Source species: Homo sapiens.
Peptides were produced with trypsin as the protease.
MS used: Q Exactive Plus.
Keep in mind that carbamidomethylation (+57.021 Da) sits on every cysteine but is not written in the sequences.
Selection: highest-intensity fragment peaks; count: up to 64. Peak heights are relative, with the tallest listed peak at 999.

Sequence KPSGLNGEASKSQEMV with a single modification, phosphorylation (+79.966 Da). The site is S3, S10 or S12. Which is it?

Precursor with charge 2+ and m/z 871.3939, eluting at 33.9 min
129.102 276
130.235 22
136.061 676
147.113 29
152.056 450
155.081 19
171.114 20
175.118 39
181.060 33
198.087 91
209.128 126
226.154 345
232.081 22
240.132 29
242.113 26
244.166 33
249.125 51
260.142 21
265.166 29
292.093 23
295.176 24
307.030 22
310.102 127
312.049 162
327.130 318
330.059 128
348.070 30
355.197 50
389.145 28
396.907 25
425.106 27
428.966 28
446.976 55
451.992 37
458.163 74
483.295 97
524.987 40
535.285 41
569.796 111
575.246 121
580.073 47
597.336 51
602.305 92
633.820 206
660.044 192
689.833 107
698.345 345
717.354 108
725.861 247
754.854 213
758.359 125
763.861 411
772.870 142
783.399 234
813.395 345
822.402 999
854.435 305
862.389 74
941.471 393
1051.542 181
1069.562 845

Site assignment: S12 (KPSGLNGEASKS(ph)QEMV). Supporting ion data: b(11)++ at 535.285, b(10) at 941.471 and b(11) at 1069.562. Fit: S12, not S10. With the modification on S12 there is a fit to b(9) at 854.435, b(10) at 941.471 and b(11) at 1069.562; with it on S3 there is not.

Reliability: 98%
Identified fragments: 822.402 precursor-H3PO4++; 1069.562 b(11); 763.861 b(15)-H3PO4++; 941.471 b(10); 226.154 b(2); 698.345 b(14)-H3PO4++; 854.435 b(9); 783.399 b(8); 633.820 b(13)-H3PO4++; 1051.542 b(11)-H2O; 209.128 b(2)-NH3; 758.359 y(15)-H3PO4++; 575.246 y(5)-H3PO4; 569.796 b(12)-H3PO4++; 483.295 b(5); 862.389 precursor-H2O++; 249.125 y(2); 597.336 b(6); 355.197 PSGL internal; 535.285 b(11)++; 425.106 S(ph)QE internal; 242.113 PSG internal; 295.176 b(3)-H2O; 171.114 GL internal